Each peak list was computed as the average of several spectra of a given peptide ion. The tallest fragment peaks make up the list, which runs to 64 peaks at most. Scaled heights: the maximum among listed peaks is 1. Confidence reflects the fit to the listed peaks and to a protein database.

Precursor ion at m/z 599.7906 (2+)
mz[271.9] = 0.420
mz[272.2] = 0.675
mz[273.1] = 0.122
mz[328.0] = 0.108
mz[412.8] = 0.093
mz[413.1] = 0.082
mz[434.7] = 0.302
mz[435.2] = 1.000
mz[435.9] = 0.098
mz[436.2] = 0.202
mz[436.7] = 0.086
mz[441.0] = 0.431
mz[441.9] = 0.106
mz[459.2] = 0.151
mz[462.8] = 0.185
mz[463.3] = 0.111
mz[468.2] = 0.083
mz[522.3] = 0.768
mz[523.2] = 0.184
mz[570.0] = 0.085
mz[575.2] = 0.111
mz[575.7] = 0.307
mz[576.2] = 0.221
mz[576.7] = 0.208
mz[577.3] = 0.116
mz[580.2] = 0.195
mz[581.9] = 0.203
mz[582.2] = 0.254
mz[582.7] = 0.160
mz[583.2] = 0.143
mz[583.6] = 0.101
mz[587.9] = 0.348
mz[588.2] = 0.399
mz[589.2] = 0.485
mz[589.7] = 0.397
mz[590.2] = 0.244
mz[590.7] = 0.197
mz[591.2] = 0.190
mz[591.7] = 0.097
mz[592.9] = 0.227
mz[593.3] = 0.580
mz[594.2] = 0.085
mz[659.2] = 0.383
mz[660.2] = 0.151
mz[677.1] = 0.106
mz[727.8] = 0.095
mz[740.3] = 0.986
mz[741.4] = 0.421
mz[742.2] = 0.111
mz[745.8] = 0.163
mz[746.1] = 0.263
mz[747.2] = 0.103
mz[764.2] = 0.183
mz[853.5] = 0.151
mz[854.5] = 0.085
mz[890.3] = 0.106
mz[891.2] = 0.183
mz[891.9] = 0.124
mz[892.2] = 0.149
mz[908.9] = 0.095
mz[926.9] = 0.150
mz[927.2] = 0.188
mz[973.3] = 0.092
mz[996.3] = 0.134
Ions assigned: y2 +PR (272.2), y3 +Y (435.2), y4 +S (522.3), y5 +A (593.3), y6 +F (740.3), y7 +I (853.5), b4 (459.2), b6 +FA (677.1), b7 +S (764.2), b8 +Y (927.2), b3-18 (328.0), b5-18 (588.2), b6-18 (659.2), y4 iso1 (523.2), y5 iso1 (594.2), b6-18 iso1 (660.2), y6 iso1 (741.4), y7 iso1 (854.5)
Suggested sequence: ESEIFASYPR - confident, 99%
PTMs: none | Elemental formula: C54H79N13O18 | Calculated monoisotopic mass: 1197.5666 Da | Explained intensity: 44% | Cleavages seen: 6 of 9

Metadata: The sample was taken from Escherichia coli. Acquired with CID fragmentation. Expect fragment mass errors of up to 0.5 m/z.